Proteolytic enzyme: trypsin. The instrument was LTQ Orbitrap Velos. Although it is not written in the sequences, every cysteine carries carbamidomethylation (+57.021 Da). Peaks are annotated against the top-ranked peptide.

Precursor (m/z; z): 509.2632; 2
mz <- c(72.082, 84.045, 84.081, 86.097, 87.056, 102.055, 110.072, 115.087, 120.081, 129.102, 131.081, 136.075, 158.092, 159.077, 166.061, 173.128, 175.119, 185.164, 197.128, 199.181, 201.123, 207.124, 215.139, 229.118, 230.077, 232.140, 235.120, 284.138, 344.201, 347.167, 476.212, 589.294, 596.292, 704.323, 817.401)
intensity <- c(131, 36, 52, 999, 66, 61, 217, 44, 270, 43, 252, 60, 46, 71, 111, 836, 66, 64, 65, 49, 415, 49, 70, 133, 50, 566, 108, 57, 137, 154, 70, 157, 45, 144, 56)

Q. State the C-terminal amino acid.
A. R, that is, arginine.

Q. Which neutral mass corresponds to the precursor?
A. 1016.512 Da; that is (m/z − 1.00728) times 2.

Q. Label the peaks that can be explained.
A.
- 175.119: y(1)
- 232.140: y(2)
- 347.167: y(3)
- 476.212: y(4)
- 589.294: y(5)
- 704.323: y(6)
- 817.401: y(7)
- 201.123: b(2)
- 158.092: y(1)-NH3
- 173.128: a(2)
- 229.118: internal LD
- 84.045: immonium E-H2O
- 86.097: immonium L/I
- 102.055: immonium E

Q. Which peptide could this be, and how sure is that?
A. SLLDLEN(deam)GR
Confidence in the match: confident
Could also be: n/a

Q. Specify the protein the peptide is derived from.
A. Periplakin (PPL, O60437), residues 810 to 818.